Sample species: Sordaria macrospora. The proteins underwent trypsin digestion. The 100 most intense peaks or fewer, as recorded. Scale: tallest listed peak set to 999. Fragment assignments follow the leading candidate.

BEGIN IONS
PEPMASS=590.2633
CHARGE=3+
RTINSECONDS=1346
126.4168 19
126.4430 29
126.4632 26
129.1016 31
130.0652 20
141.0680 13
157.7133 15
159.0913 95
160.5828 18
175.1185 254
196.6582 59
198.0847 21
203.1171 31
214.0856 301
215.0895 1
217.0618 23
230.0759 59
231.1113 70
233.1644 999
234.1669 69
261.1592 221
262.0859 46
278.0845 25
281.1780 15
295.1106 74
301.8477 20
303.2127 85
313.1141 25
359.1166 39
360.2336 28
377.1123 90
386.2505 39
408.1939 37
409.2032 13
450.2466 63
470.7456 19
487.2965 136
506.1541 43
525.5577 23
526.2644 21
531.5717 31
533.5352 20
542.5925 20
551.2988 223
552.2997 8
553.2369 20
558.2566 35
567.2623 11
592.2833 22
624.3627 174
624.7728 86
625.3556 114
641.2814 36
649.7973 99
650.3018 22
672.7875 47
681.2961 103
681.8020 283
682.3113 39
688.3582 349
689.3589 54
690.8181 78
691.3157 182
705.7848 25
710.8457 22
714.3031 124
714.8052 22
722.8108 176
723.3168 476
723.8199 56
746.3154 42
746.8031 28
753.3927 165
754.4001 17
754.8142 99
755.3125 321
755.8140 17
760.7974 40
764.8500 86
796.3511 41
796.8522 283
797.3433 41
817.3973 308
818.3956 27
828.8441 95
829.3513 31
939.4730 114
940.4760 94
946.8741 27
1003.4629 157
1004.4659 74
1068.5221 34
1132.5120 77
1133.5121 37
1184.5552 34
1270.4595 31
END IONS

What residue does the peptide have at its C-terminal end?
R = arginine.

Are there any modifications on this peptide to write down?
Yes; oxidation on M3 and oxidation on M11.

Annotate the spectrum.
175.1185: y1 +R; 303.2127: y2 +K; 450.2466: y3 +M(+15.99); 551.2988: y4 +T; 688.3582: y5 +H; 817.3973: y6 +E; 409.2032: y6^2; 1132.5120: y8 +EW; 681.2961: y10^2 +ND; 754.8142: y11^2 +M(+15.99); 261.1592: b2 +LF; 408.1939: b3 +M(+15.99); 386.2505: y3-CH4SO; 487.2965: y4-CH4SO; 753.3927: y6-CH4SO; 939.4730: y7-CH4SO; 1068.5221: y8-CH4SO; 672.7875: y10-NH3^2; 722.8108: y11-CH4SO^2; 233.1644: a2; 230.0759: internal-ND; 262.0859: internal-M(+15.99)N; 295.1106: internal-FM(+15.99); 359.1166: internal-NDE; 377.1123: internal-M(+15.99)ND; 506.1541: internal-M(+15.99)NDE; 159.0913: Imm-W; 234.1669: a2+i; 552.2997: y4+i; 689.3589: y5+i; 754.4001: y6-CH4SO+i; 818.3956: y6+i; 940.4760: y7-CH4SO+i; 1133.5121: y8+i

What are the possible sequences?
LFM(+15.99)NDEWEHTM(+15.99)KR (99%)